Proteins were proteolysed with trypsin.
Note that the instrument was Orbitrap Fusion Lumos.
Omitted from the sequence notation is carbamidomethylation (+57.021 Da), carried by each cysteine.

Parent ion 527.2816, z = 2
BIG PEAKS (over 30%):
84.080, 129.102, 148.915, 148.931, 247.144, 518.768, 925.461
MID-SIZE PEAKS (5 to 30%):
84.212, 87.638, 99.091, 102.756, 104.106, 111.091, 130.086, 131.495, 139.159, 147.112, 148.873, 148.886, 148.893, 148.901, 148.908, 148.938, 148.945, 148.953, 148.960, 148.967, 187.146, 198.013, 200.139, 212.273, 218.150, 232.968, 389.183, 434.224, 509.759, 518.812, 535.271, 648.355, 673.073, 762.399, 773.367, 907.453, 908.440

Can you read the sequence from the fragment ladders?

With a charge of 2+, the precursor at m/z 527.2816 amounts to 1052.549 Da as a neutral molecule.

y series, read from the C-terminus, beginning at water plus a proton (19.018):
y1 147.112: +128.094 = K
y2 218.150: +71.038 = A
y4 434.224: +216.074 = a gap (could be D + T, or E + S, in either order)
y5 535.271: +101.047 = T
y6 648.355: +113.084 = L/I
y7 762.399: +114.044 = N
y8 925.461: +163.062 = Y
Step from the last y ion to MH+: 128.09 = K

From these steps alone: KYNLT[216.074]AK. Each L may be isoleucine.

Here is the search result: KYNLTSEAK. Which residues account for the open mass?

216.074 = SE (calculated 216.075)
The whole peptide comes to 1052.550 Da, against 1052.549 measured.

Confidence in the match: 99%
Marked peaks:
518.768	precursor-NH3(2+)
925.461	y8
84.080	imm. K-NH3
129.102	y1-H2O
147.112	y1
535.271	y5
648.355	y6
218.150	y2
389.183	b3-NH3
434.224	y4
200.139	y2-H2O
907.453	b8
908.440	y8-NH3
762.399	y7
130.086	y1-NH3